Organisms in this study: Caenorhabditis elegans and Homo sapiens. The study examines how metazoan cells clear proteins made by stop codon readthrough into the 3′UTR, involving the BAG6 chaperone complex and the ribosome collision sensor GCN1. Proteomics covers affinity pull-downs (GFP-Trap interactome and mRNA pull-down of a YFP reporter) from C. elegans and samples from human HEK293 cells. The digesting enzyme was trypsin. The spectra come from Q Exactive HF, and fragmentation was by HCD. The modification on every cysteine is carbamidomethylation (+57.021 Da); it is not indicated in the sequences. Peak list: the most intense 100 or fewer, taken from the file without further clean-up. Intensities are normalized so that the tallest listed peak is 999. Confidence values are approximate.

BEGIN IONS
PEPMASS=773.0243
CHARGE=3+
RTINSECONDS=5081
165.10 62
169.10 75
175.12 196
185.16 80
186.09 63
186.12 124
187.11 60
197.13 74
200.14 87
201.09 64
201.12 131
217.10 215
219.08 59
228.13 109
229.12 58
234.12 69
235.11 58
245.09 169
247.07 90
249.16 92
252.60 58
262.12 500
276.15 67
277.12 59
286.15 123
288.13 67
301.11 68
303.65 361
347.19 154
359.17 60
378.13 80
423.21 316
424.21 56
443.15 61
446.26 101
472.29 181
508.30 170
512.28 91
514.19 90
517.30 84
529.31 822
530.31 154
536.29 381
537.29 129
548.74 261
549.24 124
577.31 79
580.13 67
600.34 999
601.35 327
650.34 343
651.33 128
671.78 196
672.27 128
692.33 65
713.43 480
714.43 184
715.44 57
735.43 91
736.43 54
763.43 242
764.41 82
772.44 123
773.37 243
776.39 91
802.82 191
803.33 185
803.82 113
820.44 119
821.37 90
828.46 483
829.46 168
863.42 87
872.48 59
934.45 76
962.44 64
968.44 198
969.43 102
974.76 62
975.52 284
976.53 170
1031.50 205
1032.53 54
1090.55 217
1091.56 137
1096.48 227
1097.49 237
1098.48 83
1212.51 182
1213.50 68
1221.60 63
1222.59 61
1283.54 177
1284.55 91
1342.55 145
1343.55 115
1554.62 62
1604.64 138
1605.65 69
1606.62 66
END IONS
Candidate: no peptide assigned